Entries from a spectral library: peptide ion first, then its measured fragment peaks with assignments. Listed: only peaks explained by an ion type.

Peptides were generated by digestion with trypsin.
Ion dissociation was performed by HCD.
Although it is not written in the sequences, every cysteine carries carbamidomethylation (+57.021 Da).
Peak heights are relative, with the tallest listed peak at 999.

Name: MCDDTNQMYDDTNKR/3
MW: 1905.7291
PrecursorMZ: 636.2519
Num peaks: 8
175.118 216 y1+
292.080 206 b2+
518.304 206 y4+
633.332 315 y5+
748.363 576 y6+
808.342 176 y13++
911.431 999 y7+
1042.459 499 y8+
Confidence in the match: confident, 99%

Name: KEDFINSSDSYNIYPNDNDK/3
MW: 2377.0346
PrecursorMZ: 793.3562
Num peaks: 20
200.139 110 internal IN-CO
228.134 150 internal IN
233.166 188 internal FI-CO
261.160 262 internal FI
278.116 76 internal YN
351.659 175 y6++
376.186 130 y3+
520.239 183 b4+
556.200 136 internal PNDND
605.249 152 y5+
633.325 160 b5+
685.289 161 y6-NH3+
702.308 999 y6+
865.372 638 y7+
978.466 105 y8+
1036.461 133 b9+
1105.464 107 b10-H2O+
1123.494 129 b10+
1286.538 117 b11+
1400.587 202 b12+
Confidence in the match: confident, 99%

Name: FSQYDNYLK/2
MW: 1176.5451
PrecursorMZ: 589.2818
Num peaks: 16
129.102 968 y1-H2O+
130.087 383 y1-NH3+
136.076 999 imm(Y)
147.113 729 y1+
207.113 558 a2+
235.108 177 b2+
260.198 201 y2+
393.140 155 internal YDN
423.264 108 y3+
463.226 136 y7-H2O++
537.301 170 y4+
652.335 392 y5+
815.395 576 y6+
926.434 291 y7-NH3+
943.461 144 y7+
1030.491 357 y8+
Confidence in the match: confident, 99%